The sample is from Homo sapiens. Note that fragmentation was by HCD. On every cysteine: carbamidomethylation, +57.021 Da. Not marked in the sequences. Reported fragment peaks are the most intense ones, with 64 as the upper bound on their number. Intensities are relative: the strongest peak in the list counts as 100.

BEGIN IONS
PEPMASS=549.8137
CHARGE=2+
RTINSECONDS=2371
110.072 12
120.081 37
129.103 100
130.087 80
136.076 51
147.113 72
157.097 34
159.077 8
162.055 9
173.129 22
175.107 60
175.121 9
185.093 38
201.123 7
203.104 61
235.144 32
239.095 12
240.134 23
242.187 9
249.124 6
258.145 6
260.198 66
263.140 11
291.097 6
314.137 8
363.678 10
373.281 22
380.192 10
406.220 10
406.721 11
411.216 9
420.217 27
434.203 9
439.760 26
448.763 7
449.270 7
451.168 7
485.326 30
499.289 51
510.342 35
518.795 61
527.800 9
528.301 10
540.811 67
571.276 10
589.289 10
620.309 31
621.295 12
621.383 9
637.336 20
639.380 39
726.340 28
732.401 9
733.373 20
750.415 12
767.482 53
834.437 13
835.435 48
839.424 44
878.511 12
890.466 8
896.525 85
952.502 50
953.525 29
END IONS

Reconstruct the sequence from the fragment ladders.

The precursor appears at m/z 549.8137 with charge 2+; its neutral mass is 1097.613 Da.

y ladder, starting at 19.018 for water plus a proton, read from the C-terminus:
y1 147.113: +128.095 = K
y2 260.198: +113.085 = L/I
y3 373.281: +113.083 = L/I
y4 510.342: +137.061 = H
y5 639.380: +129.038 = E
y6 767.482: +128.102 = K
y7 896.525: +129.043 = perhaps E
From the final y ion to the full peptide (MH+): 202.10 = a gap, perhaps A + M, or T + T

We read the b series from the N-terminus, starting from a proton (1.007):
b2 203.104: +202.097 = a gap, perhaps A + M, or T + T
b? 589.289: +386.185 = a gap that this step does not resolve
b? 726.340: +137.051 = H
b? 839.424: +113.084 = L/I
b? 952.502: +113.078 = L/I
Taking water and the last b ion from MH+ leaves 128.11 = K

That gives [202.097 Da][129.043 Da]KEHLLK; these steps do not settle the rest. Mass does not tell L from I, so L stands for either.

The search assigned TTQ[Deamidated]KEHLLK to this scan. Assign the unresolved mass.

Gap 202.097 -> TT (202.095)
Gap 129.043 -> Q[Deamidated] (129.043)
Calculated mass 1097.608 Da; observed 1097.613 Da.

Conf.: 99%
Annotation: imm(H) at 110.072, y1-H2O+ at 129.103, y1-NH3+ at 130.087, y1+ at 147.113, a2+ at 175.107, b2-H2O+ at 185.093, b2+ at 203.104, y2-H2O+ at 242.187, int. Q[Deamidated]K at 258.145, y2+ at 260.198, b3-H2O+ at 314.137, b6++ at 363.678, y3+ at 373.281, int. EHL at 380.192, b7-H2O++ at 411.216, b7++ at 420.217, y7-H2O++ at 439.760, y7++ at 448.763, y8++ at 499.289, y4+ at 510.342, parent-H2O++ at 540.811, b5-H2O+ at 571.276, b5+ at 589.289, y5-H2O+ at 621.383, y5+ at 639.380, b6+ at 726.340, y6+ at 767.482, b7+ at 839.424, y7-H2O+ at 878.511, y7+ at 896.525, b8+ at 952.502